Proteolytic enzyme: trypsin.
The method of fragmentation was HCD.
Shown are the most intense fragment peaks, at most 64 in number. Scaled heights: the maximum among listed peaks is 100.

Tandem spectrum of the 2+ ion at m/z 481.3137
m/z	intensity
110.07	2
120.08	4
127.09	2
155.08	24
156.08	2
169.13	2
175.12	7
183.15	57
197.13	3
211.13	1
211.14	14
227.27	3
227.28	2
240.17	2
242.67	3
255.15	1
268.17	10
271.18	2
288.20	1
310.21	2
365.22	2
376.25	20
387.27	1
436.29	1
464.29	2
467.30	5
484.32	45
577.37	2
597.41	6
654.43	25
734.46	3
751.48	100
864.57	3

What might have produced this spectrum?
PLPGLPVIR 99%

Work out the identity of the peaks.
| m/z | ion |
|---|---|
| 127.09 | int(PG-CO) |
| 155.08 | int(PG) |
| 169.13 | int(PV-CO) |
| 175.12 | y1 |
| 183.15 | a2 |
| 197.13 | int(PV) |
| 211.14 | b2 |
| 242.67 | y4^2 |
| 268.17 | int(LPG) |
| 271.18 | y2-NH3 |
| 288.20 | y2 |
| 310.21 | int(LPV) |
| 365.22 | b4 |
| 376.25 | y7^2 |
| 387.27 | y3 |
| 464.29 | int(PGLPV) |
| 467.30 | y4-NH3 |
| 484.32 | y4 |
| 577.37 | int(PGLPVI) |
| 597.41 | y5 |
| 654.43 | y6 |
| 734.46 | y7-NH3 |
| 751.48 | y7 |
| 864.57 | y8 |

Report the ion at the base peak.
At m/z 751.48 the ion is y7, which denotes the last 7 residues (PGLPVIR), charge 1+.

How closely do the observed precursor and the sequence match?
The computed m/z is 481.3133; the error is therefore +0.8 ppm.

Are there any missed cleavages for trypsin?
No site was missed.

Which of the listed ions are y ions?
y1, y2, y3, y4, y5, y6, y7 and y8.